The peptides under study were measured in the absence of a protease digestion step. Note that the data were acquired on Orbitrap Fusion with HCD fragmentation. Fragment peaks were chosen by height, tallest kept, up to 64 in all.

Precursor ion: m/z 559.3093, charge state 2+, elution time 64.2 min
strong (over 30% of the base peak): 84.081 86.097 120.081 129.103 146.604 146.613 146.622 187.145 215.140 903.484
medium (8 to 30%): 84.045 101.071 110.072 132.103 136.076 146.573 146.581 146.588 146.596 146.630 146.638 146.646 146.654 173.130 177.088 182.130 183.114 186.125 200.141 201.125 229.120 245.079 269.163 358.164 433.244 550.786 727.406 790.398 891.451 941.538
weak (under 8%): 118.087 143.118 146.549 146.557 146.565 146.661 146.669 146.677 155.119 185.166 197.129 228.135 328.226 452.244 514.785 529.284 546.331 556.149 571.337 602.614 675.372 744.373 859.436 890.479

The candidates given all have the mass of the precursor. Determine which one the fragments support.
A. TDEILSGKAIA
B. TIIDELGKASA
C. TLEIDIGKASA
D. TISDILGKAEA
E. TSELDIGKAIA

B
Ion matches (b and y): 2 for A, 11 for B, 8 for C, 4 for D and 1 for E.

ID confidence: secure, 99%
Fragment matches: 84.05 (imm E-H2O), 84.08 (imm K-NH3), 86.10 (imm L/I), 177.09 (y2), 187.15 (a2), 197.13 (b2-H2O), 215.14 (b2), 328.23 (b3), 358.16 (internal IDE), 433.24 (y5), 452.24 (y9²⁺), 514.79 (b10²⁺), 546.33 (y6), 675.37 (y7), 790.40 (y8), 903.48 (y9), 941.54 (b9)